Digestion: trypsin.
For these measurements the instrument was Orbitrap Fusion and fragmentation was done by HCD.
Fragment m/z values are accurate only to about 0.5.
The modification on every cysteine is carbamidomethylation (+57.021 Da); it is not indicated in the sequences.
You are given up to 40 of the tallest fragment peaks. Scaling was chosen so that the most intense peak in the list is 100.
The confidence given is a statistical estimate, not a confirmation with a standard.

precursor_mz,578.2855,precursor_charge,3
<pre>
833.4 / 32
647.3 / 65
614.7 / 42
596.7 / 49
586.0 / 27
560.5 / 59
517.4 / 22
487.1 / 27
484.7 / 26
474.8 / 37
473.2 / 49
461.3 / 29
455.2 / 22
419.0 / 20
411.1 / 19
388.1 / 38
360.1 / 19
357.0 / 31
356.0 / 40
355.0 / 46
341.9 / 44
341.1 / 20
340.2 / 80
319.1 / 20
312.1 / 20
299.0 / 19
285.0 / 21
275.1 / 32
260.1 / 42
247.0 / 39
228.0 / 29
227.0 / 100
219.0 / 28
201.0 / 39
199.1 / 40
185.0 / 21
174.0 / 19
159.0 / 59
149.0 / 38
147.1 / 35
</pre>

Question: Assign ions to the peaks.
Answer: y1 (147.1), immonium W (159.0), a2 (219.0), b2 (247.0), y2 (260.1), b4-H2O (455.2), b4 (473.2), y4 (487.1), b10-H2O^2+ (614.7), y5 (647.3), y6 (833.4)

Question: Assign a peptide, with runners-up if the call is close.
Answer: MDPEIVNTWCNILK (very strong)